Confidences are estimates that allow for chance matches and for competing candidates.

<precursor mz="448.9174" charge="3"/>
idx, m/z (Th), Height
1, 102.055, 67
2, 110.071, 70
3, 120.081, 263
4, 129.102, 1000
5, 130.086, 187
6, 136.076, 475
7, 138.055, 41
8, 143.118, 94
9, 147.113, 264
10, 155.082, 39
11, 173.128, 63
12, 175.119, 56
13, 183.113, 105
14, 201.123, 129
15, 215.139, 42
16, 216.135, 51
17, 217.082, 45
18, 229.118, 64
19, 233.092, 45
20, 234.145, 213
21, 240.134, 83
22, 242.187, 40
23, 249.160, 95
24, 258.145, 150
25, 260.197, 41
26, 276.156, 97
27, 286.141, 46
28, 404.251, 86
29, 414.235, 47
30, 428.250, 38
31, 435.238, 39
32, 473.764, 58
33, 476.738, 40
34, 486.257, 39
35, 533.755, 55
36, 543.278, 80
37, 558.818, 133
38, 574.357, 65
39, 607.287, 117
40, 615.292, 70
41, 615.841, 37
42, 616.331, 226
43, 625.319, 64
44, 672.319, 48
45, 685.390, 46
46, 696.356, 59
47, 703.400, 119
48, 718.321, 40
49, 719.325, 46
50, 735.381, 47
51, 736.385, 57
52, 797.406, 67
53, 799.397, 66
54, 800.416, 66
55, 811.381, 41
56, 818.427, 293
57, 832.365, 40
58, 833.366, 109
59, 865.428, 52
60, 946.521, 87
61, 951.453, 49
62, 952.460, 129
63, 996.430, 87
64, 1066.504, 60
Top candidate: LDGLKN[Deamidated]EGLKEK
ID confidence: secure, 99%
Could also be: none
Modifications: deamidation on N6; Chemical formula: C58H101N15O21; Theoretical neutral mass: 1343.7296 Da; Precursor error: +0.5 ppm; Cleavages seen: 10 of 11
Labelled peaks: {"147.11": "y1", "276.16": "y2", "404.25": "y3", "574.36": "y5", "703.40": "y6", "818.43": "y7", "946.52": "y8", "473.76": "y8^2+", "558.82": "y10^2+", "616.33": "y11^2+", "229.12": "b2", "286.14": "b3", "129.10": "y1-18", "130.09": "y1-17", "685.39": "y6-18", "800.42": "y7-18", "625.32": "b6-17", "811.38": "b8-17", "201.12": "a2", "258.15": "a3", "414.24": "int. DGLK", "428.25": "int. EGLK", "486.26": "int. LKN[Deamidated]E", "102.06": "imm(E)"}

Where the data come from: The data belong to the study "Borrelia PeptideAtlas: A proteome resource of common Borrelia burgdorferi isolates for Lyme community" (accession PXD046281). In terms of species, the sample is from Borreliella burgdorferi. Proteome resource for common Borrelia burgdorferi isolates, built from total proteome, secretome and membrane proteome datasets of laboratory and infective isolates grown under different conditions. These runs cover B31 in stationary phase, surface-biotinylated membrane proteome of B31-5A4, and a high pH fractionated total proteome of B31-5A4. Recorded for this sample: run type: fraction series; strain: B31-5A4; extract: total proteome, high pH reversed-phase fractionation; fraction: fraction 11.